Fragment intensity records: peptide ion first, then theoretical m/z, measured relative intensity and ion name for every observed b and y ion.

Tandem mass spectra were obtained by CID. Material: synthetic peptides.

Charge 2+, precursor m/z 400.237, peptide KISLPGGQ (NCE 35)
147.076 5 y1 | 204.098 2 y2 | 242.186 5 b2 | 261.119 3 y3 | 327.203 1 b7++ | 329.218 6 b3 | 358.172 100 y4 | 442.302 88 b4
471.256 8 y5 | 539.355 5 b5 | 558.288 8 y6 | 596.377 4 b6 | 653.398 12 b7

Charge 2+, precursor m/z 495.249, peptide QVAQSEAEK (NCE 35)
228.134 9 b2 | 276.155 9 y2 | 282.137 27 y5++ | 299.171 18 b3 | 347.193 9 y3 | 381.685 36 y7++ | 476.235 36 y4 | 563.267 100 y5
691.326 18 y6 | 762.363 55 y7

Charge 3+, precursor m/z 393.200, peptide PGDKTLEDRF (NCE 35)
155.081 3 b2 | 166.086 16 y1 | 199.605 2 b4++ | 219.111 14 y3++ | 250.129 5 b5++ | 270.108 21 b3 | 283.632 14 y4++ | 306.671 9 b6++
322.187 18 y2 | 340.174 26 y5++ | 371.193 16 b7++ | 398.203 28 b4 | 428.706 9 b8++ | 437.214 38 y3 | 454.745 32 y7++ | 499.251 7 b5
506.757 30 b9++ | 512.259 22 y8++ | 540.770 100 y9++ | 566.257 71 y4 | 612.335 2 b6 | 679.341 25 y5 | 780.389 11 y6

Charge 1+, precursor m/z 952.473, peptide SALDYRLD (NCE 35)
550.251 1 b5 | 566.293 100 y4 | 681.320 3 y5 | 706.352 25 b6 | 794.404 2 y6 | 819.436 26 b7

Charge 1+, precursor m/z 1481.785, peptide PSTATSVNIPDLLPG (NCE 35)
458.225 1 b5 | 611.340 2 y6 | 644.325 2 b7 | 724.424 2 y7 | 758.368 6 b8 | 838.467 3 y8 | 871.452 50 b9 | 968.505 1 b10
1024.567 3 y10 | 1083.532 9 b11 | 1196.652 25 y12 | 1309.700 100 b13 | 1406.753 4 b14

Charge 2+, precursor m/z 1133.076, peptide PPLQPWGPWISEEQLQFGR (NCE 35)
379.209 6 y3 | 436.255 48 b4 | 507.267 8 y4 | 533.308 1 b5 | 620.352 6 y5 | 719.388 9 b6 | 748.410 16 y6 | 776.409 9 b7
866.926 1 y14++ | 873.462 2 b8 | 877.453 22 y7 | 915.452 37 y15++ | 979.481 2 y16++ | 1006.495 7 y8 | 1059.541 7 b9 | 1084.550 15 y18++
1093.527 54 y9 | 1172.625 13 b10 | 1206.611 15 y10 | 1259.657 2 b11 | 1388.700 6 b12 | 1392.691 5 y11 | 1489.743 51 y12 | 1517.742 7 b13
1546.765 45 y13 | 1645.801 3 b14 | 1732.844 8 y14 | 1758.885 2 b15 | 1829.897 100 y15 | 1886.944 3 b16 | 1957.956 2 y16

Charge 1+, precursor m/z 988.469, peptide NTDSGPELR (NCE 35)
288.203 4 y2 | 514.298 2 y4 | 571.320 4 y5 | 658.352 100 y6 | 773.379 5 y7 | 814.358 2 b8 | 874.427 1 y8